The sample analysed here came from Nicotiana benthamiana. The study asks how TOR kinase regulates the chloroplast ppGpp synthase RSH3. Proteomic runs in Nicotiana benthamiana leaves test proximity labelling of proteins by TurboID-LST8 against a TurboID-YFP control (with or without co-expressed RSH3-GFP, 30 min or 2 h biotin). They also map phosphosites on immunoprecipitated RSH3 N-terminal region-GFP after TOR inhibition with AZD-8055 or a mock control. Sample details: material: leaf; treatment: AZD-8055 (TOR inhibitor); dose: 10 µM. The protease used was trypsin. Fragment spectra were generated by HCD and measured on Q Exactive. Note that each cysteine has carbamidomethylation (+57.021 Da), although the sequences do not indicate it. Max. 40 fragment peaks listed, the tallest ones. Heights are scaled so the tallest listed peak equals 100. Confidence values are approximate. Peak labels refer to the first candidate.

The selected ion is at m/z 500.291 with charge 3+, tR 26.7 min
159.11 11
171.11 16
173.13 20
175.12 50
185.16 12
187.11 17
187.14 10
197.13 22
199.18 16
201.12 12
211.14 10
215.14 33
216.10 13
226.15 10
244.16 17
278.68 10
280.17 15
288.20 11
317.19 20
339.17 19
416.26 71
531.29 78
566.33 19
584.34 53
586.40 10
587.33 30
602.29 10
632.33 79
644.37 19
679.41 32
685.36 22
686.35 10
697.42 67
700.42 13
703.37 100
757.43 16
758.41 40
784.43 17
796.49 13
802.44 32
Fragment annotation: y1 (175.12) | y3 (317.19) | y4 (416.26) | y5 (531.29) | y6 (632.33) | y7 (703.37) | y8 (802.44) | b6 (584.34) | b7 (697.42) | b8 (796.49) | y7-H2O (685.36) | y7-NH3 (686.35) | y8-H2O (784.43) | b6-H2O (566.33) | b7-H2O (679.41) | internal VA (171.11) | internal PI (211.14)
Suggested sequence: SGKTPILVATDVAAR [almost certain, 99%]
Chemical formula: C65H115N19O21 | Share of listed intensity explained: 64% | Bonds covered: 8 of 14 | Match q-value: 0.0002 | Observed mass: 1497.851 Da